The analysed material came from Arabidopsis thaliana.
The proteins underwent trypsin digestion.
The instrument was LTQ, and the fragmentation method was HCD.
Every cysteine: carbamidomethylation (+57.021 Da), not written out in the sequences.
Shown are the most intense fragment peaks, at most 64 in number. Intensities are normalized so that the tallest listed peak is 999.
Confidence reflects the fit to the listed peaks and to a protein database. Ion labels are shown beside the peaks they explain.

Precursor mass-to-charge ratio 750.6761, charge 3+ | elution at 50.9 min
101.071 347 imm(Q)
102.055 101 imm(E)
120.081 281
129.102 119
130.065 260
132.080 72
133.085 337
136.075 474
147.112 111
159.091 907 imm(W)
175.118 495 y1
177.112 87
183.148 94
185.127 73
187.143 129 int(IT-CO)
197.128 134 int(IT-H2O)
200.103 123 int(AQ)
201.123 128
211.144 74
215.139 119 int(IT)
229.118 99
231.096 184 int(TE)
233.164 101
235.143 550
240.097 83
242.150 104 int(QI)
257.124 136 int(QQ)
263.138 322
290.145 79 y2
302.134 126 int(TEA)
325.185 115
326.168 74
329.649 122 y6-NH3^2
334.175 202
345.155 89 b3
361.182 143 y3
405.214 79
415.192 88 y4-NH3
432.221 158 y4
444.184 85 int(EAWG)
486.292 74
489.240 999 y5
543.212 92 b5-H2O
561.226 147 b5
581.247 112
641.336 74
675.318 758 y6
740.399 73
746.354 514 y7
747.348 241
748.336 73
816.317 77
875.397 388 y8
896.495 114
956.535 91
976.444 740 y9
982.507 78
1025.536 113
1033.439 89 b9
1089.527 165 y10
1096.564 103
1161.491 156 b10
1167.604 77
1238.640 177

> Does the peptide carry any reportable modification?
No modification to report.

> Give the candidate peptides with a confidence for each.
WGTSEWSAQQITEAWGAADR
Certainty: near certain

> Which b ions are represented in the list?
b3, b5, b9 and b10.

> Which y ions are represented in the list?
y1, y2, y3, y4, y5, y6, y7, y8, y9 and y10.

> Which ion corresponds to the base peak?
m/z 489.240 is labelled y5, which refers to the last 5 residues (GAADR), charge 1+.